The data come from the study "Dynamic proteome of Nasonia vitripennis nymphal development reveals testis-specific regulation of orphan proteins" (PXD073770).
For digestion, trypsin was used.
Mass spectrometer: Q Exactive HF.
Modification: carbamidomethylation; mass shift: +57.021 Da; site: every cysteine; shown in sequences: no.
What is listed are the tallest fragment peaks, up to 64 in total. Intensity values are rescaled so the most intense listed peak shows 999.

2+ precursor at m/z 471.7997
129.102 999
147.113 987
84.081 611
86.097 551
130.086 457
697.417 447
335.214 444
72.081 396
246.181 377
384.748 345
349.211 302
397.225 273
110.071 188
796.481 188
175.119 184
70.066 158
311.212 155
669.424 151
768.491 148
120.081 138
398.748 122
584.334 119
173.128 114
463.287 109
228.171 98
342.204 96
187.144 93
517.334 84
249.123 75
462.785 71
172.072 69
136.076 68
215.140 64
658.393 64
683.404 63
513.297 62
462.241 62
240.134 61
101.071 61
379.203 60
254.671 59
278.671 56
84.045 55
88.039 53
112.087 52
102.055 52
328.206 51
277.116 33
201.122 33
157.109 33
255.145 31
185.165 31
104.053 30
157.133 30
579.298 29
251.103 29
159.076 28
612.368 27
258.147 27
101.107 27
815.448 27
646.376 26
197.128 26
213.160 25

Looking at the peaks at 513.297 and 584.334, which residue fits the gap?
The residue matching the gap of 71.037 is alanine (A), residue mass 71.037.

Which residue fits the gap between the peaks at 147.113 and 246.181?
With a residue mass of 99.068, valine (V) matches the gap of 99.068.

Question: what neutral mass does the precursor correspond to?
941.585 Da, calculated as (m/z − 1.00728) × 2.

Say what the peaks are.
147.113 y1, 246.181 y2, 658.393 y6, 513.297 b4, 584.334 b5, 697.417 b6, 349.211 b6^2+, 796.481 b7, 398.748 b7^2+, 129.102 y1-18, 130.086 y1-17, 228.171 y2-18, 669.424 a6, 768.491 a7, 463.287 p-17^2+, 185.165 LV-28 internal, 213.160 LV internal, 70.066 imm(P), 72.081 imm(V), 84.081 imm(K-17), 86.097 imm(L/I), 101.107 imm(K), 104.053 imm(M), 112.087 imm(R-17)

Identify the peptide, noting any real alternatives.
* RKPMALVK | confident, 99%

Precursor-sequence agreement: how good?
+0.4 ppm, based on a calculated m/z of 471.7995.

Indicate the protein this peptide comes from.
40S ribosomal protein S15 (100113507, A0A7M7LL64), residues 53 to 60.

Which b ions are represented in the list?
b4, b5, b6 and b7.